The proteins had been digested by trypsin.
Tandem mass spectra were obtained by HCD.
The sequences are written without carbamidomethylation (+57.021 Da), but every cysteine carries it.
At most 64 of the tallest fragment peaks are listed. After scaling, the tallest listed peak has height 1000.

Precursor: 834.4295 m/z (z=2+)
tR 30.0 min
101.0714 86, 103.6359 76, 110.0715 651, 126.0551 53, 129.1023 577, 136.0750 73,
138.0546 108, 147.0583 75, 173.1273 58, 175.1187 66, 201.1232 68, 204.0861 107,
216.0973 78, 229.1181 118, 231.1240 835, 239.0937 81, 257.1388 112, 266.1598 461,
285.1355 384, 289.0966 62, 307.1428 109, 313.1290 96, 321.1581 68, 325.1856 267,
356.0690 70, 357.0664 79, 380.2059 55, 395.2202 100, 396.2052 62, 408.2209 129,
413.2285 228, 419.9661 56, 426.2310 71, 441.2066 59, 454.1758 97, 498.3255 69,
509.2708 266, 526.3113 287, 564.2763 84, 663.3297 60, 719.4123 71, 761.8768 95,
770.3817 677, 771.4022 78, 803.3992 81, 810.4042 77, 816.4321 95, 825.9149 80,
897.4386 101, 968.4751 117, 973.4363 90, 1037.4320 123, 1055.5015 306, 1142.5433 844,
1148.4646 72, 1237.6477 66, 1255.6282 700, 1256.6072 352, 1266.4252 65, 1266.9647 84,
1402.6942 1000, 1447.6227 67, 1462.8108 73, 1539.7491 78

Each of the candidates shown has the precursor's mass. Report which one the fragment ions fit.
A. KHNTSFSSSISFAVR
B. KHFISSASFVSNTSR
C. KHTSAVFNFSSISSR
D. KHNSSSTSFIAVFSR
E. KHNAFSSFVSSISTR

B

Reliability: 99%
Fragment matches:
y13	1402.69
y11	1142.54
y12	1255.63
y14 2+	770.38
imm H	110.07
b2	266.16
internal HF	285.14
y10	1055.50
b4	526.31
b3	413.23
y9	968.48
internal HF-CO	257.14
y8	897.44
b3-H2O	395.22
y14-NH3 2+	761.88
y5	564.28
precursor-NH3 2+	825.91
y14	1539.75
internal NT	216.10
b7	771.40
y7	810.40
internal IS	201.12
y1	175.12
b3-NH3	396.21
y6	663.33
internal IS-CO	173.13